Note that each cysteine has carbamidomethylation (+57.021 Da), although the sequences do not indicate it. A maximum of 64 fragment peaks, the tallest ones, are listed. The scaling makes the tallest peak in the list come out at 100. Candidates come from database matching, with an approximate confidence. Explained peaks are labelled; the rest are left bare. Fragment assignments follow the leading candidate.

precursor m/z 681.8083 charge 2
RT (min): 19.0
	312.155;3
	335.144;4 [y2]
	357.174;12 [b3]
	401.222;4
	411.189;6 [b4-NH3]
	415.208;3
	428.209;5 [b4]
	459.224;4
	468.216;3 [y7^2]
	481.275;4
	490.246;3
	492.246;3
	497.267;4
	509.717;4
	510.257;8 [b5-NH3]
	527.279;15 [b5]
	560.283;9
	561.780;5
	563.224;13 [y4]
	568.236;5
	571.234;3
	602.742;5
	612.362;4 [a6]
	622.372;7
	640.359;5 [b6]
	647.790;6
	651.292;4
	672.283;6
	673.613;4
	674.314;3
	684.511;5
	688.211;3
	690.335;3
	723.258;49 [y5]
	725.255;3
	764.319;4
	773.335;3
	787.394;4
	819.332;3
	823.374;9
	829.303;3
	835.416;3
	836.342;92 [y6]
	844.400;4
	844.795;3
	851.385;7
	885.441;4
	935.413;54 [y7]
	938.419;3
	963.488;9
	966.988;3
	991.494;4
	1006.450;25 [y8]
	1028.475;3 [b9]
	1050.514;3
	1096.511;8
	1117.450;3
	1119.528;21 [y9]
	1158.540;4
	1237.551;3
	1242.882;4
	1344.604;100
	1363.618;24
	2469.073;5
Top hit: QDIAVLCNNCR, firm
Mods: only the fixed ones | Backbone bonds with an ion: 7 of 10 | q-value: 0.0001 | Source protein: Uncharacterized protein (PDIGIT_LOCUS6468, A0A9W4UCD8) | Protein positions: 1323-1333 | Organism: Periconia digitata | Neutral mass: 1361.602 Da

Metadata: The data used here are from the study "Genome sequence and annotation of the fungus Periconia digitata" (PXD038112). Biological source: Periconia digitata. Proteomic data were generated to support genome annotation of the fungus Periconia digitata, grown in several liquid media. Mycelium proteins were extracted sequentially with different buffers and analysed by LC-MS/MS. For digestion, trypsin was used. The experiment used timsTOF Pro as its mass spectrometer.